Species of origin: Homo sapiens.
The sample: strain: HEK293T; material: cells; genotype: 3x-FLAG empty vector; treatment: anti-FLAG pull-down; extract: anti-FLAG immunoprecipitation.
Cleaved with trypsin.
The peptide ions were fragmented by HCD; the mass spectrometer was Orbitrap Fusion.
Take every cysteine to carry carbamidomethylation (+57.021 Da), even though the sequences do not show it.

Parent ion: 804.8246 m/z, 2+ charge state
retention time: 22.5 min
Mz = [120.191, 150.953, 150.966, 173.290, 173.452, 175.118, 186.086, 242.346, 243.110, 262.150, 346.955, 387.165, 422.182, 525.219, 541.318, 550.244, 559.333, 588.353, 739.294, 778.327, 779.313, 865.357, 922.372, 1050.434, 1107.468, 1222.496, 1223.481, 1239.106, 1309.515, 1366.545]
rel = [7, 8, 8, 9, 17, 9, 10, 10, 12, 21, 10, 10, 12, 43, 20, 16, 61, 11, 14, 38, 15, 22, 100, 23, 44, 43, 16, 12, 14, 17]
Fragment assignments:
| m/z | ion |
|---|---|
| 175.118 | y(1) |
| 186.086 | int(GQ) |
| 243.110 | b(3) |
| 262.150 | y(2) |
| 387.165 | b(5) |
| 422.182 | y(3) |
| 550.244 | y(4) |
| 739.294 | y(15)-NH3++ |
| 778.327 | y(7) |
| 865.357 | y(8) |
| 922.372 | y(9) |
| 1050.434 | y(10) |
| 1107.468 | y(11) |
| 1222.496 | y(12) |
| 1309.515 | y(13) |
| 1366.545 | y(14) |
What it could be:
- GGQGSN[Deamidated]GQGSGGNQCSR | firm
Mods: deamidation on N6; Calculated mass: 1607.6343 Da; Mass error: +0.2 ppm; Share of listed intensity explained: 62%; Bonds covered: 12 of 16; Protein match: Insulin receptor substrate 4 (IRS4, O14654); Species: Homo sapiens; Observed mass: 1607.635 Da